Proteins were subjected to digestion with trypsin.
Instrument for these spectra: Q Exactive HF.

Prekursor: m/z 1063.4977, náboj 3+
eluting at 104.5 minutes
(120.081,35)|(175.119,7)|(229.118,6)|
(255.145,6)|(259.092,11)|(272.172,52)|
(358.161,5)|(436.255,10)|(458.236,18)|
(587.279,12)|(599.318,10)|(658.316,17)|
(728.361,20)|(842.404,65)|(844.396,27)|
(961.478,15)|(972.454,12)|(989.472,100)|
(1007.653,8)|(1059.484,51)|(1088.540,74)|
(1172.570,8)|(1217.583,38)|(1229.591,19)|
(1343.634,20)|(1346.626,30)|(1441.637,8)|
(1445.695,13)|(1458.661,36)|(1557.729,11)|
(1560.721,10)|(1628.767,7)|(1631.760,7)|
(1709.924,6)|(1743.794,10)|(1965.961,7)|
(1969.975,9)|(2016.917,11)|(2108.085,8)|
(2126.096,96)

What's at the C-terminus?
It is arginine (R).

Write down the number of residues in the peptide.
Number of residues: 25.

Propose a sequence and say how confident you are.
[TMTpro]-MYENFVEEVDAVDNGISQWAEGEPR
How sure: high, 99%
Not ruled out: none found

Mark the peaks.
b5 = 989.472; b6 = 1088.540; b4 = 842.404; y2 = 272.172; y9 = 1059.484; b7 = 1217.583; y13 = 1458.661; imm F = 120.081; b8 = 1346.626; y7 = 844.396; b3 = 728.361; y12 = 1343.634; y11 = 1229.591; y4 = 458.236; y6 = 658.316; a5 = 961.478; b9 = 1445.695; y8 = 972.454; y5 = 587.279; y14 = 1557.729; int(EE) = 259.092; b15 = 2016.917; b10 = 1560.721; b2 = 599.318; b1 = 436.255; y16 = 1743.794; y13-NH3 = 1441.637; y10 = 1172.570; y1 = 175.119; b11 = 1631.760; y15 = 1628.767; int(VE) = 229.118; y2-NH3 = 255.145; int(VEE) = 358.161

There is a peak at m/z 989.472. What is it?
At m/z 989.472: b5, corresponding to the first 5 residues (MYENF), charge 1+.

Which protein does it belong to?
MYG1 exonuclease (Myg1, Q641W2), residues 164 to 188.

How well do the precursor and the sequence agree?
Computed m/z 1063.4982, giving -0.5 ppm error.

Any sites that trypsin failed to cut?
None.